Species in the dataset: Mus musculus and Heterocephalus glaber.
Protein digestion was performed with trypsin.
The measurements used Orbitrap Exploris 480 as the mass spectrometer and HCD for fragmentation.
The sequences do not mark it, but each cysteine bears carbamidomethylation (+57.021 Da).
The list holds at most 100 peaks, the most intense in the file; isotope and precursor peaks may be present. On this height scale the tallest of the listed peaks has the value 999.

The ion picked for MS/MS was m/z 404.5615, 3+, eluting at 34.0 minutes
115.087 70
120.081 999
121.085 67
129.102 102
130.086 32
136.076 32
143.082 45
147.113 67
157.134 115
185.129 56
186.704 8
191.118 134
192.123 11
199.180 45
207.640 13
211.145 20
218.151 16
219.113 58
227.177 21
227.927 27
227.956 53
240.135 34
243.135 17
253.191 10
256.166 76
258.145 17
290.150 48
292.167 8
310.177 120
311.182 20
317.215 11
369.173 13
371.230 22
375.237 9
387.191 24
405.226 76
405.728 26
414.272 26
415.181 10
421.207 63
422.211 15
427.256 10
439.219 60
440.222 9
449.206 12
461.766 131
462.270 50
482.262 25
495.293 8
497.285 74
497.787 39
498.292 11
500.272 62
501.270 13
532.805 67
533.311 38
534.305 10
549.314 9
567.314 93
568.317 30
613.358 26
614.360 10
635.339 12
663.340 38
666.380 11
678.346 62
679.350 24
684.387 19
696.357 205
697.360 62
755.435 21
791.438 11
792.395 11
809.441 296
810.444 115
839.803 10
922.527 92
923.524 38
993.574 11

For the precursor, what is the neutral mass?
First m/z − 1.00728, then × 3: 1210.663 Da.

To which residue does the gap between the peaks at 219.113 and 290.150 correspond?
It works out to 71.037, which fits alanine (A) (residue mass 71.037).

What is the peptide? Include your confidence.
* FAALLEKEYK: almost certain

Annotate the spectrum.
* 115.087 = int AA-CO
* 120.081 = imm F
* 121.085 = imm F M+1
* 129.102 = y1-H2O
* 130.086 = y1-NH3
* 136.076 = imm Y
* 143.082 = int AA
* 147.113 = y1
* 157.134 = int AL-CO
* 185.129 = int AL
* 191.118 = a2
* 192.123 = a2 M+1
* 199.180 = int LL-CO
* 219.113 = b2
* 227.177 = int LL
* 240.135 = int EK-H2O
* 243.135 = int LE
* 256.166 = int AAL
* 258.145 = int EK
* 290.150 = b3
* 292.167 = y2-H2O
* 310.177 = y2
* 311.182 = y2 M+1
* 371.230 = int LEK
* 387.191 = int EKE
* 421.207 = y3-H2O
* 422.211 = y3-H2O M+1
* 427.256 = int ALLE
* 439.219 = y3
* 440.222 = y3 M+1
* 461.766 = y7^2
* 462.270 = y7^2 M+1
* 497.285 = y8^2
* 497.787 = y8^2 M+1
* 498.292 = y8^2 M+2
* 500.272 = int LEKE
* 532.805 = y9^2
* 533.311 = y9^2 M+1
* 567.314 = y4
* 568.317 = y4 M+1
* 678.346 = y5-H2O
* 679.350 = y5-H2O M+1
* 696.357 = y5
* 697.360 = y5 M+1
* 791.438 = y6-H2O
* 809.441 = y6
* 810.444 = y6 M+1
* 922.527 = y7
* 923.524 = y7 M+1

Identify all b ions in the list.
b2 and b3.